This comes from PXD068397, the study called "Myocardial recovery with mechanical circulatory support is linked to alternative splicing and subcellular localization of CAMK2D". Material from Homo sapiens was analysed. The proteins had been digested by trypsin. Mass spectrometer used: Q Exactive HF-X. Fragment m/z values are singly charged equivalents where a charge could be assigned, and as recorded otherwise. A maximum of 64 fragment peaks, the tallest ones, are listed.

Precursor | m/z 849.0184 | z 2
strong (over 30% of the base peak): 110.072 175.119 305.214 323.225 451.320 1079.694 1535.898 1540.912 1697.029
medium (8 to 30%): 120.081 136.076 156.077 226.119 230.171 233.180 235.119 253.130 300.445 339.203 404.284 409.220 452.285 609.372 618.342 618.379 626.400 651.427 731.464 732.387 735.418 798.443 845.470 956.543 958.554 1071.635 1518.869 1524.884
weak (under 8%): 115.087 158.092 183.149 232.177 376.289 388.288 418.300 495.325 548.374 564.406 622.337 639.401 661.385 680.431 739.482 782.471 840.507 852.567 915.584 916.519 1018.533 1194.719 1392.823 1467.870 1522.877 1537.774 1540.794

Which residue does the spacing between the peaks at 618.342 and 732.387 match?
The match is asparagine (N): gap 114.045, residue mass 114.043.

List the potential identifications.
(tmtpro)-PTDNILIPQLIR
Estimated confidence: 99%

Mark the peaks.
{"y1-NH3": 158.092, "y1": 175.119, "whole tag": 305.214, "int(IPQ)": 339.203, "int(LIPQ)": 452.285, "y5-NH3": 609.372, "b3": 618.342, "y5": 626.400, "b4": 732.387, "y6": 739.482, "prec-NH3++": 840.507, "b5": 845.470, "y7": 852.567, "b6": 958.554, "b7": 1071.635, "y9": 1079.694, "y10": 1194.719, "prec": 1697.029}

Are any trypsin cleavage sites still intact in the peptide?
No.

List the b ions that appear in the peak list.
b3, b4, b5, b6 and b7.